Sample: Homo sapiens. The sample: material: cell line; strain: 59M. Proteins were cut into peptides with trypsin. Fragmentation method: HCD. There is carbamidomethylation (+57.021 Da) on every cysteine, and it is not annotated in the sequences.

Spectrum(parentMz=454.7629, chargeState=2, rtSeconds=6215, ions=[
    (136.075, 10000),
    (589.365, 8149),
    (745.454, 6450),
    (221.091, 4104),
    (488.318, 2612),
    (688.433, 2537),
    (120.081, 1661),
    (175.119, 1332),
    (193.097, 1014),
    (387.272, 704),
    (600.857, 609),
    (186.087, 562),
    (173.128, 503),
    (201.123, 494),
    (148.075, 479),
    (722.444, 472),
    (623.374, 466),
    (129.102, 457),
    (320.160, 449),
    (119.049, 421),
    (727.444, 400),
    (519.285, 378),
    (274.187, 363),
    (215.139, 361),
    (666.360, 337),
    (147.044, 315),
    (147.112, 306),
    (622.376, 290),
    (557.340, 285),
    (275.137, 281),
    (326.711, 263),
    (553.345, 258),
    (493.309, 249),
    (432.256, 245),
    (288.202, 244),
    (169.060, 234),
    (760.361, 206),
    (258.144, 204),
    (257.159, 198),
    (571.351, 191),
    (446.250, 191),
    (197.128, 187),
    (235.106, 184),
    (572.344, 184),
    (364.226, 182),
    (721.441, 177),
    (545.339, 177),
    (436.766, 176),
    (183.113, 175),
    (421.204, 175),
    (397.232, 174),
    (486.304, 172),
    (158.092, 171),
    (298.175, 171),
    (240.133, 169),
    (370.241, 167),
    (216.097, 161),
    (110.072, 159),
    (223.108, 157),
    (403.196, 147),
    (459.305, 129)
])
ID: YGVTTLVR
How sure: 70%
Alternative assignments: YGVTTIVR [30%]
These differ only by I and L, which have the same mass.
Observed mass: 907.511 Da
Ions assigned, taking the likeliest candidate: 136.075 = immonium Y, 589.365 = y5, 745.454 = y7, 221.091 = b2, 488.318 = y4, 688.433 = y6, 175.119 = y1, 193.097 = a2, 387.272 = y3, 173.128 = internal-VT-28, 201.123 = internal-VT, 320.160 = b3, 727.444 = y7-18, 274.187 = y2, 215.139 = internal-TL, 258.144 = internal-GVT, 257.159 = y2-17, 571.351 = y5-18, 446.250 = precursor-17^2, 197.128 = internal-TL-18, 572.344 = y5-17, 364.226 = y7-18^2, 183.113 = internal-VT-18, 421.204 = b4, 158.092 = y1-17, 240.133 = internal-GVT-18, 370.241 = y3-17, 403.196 = b4-18